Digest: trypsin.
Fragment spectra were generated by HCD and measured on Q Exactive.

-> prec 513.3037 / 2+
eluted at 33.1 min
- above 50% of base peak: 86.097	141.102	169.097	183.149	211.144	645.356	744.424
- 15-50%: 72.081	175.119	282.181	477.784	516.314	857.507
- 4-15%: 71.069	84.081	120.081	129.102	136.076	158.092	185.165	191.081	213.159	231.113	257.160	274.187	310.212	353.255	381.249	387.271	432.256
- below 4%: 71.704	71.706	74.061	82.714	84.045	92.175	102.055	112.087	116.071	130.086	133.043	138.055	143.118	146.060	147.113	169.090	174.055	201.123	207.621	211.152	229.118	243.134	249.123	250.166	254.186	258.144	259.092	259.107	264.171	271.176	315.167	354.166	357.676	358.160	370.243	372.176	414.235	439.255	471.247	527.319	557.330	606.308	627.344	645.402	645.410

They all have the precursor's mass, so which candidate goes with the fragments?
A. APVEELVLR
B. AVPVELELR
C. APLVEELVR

Result: C, APLVEELVR. Number of matched b and y ions: 5 for A, 2 for B and 11 for C.

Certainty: 99%
Interpreted peaks:
72.081: imm(V)
84.045: imm(E-18)
86.097: imm(L/I)
102.055: imm(E)
112.087: imm(R-17)
141.102: a2
158.092: y1-17
169.097: b2
175.119: y1
183.149: internal PL-28
185.165: internal LV-28
201.123: internal VE-28
211.144: internal PL
213.159: internal LV
229.118: internal VE
243.134: internal EL
254.186: a3
257.160: y2-17
259.092: internal EE
264.171: b3-18
274.187: y2
282.181: b3
310.212: internal PLV
353.255: a4
354.166: internal EEL-18
358.160: internal VEE
370.243: y3-17
372.176: internal EEL
381.249: b4
387.271: y3
439.255: internal PLVE
471.247: internal LVEE
477.784: y8(2+)
516.314: y4
627.344: y5-18
645.356: y5
744.424: y6
857.507: y7